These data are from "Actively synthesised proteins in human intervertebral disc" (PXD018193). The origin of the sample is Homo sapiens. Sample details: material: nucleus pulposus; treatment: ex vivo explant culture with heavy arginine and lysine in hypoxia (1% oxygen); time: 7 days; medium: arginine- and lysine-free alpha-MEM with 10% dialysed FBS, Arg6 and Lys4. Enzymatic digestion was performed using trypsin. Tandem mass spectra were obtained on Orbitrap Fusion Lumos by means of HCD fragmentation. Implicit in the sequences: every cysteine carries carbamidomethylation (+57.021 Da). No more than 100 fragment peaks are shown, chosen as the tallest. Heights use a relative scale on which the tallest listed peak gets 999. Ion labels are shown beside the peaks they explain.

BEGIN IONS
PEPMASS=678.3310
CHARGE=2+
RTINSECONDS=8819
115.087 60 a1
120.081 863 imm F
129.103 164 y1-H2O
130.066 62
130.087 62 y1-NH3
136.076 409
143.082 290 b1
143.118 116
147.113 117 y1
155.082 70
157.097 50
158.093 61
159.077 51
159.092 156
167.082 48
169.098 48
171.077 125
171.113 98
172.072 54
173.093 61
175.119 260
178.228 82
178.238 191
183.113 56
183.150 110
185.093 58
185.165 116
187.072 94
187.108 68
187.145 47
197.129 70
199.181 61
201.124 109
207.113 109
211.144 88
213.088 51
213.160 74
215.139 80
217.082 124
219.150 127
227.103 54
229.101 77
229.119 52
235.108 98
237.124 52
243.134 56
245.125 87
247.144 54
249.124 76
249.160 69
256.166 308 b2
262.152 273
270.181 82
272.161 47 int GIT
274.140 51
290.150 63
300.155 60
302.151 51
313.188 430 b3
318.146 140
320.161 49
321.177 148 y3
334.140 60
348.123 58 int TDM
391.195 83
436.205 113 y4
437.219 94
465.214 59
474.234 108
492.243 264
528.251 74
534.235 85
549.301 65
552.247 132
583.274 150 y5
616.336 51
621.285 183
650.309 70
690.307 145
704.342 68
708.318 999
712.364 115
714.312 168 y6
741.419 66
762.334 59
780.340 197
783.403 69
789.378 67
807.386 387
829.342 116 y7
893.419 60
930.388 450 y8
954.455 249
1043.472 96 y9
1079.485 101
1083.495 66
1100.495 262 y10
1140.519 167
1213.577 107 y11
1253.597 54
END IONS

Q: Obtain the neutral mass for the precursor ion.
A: Computed: 1354.647 Da. Method: (m/z − 1.00728) × 2.

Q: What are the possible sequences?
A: (carb)-VLGITDMFDSSK (very likely)

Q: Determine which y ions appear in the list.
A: y1, y3, y4, y5, y6, y7, y8, y9, y10 and y11.

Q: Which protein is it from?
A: Glia-derived nexin (SERPINE2, P07093), residues 310 to 321.

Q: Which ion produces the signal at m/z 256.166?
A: The identity of the m/z 256.166 peak is b2: the first 2 residues (VL), charge 1+.

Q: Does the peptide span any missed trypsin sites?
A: Missed cleavages: none.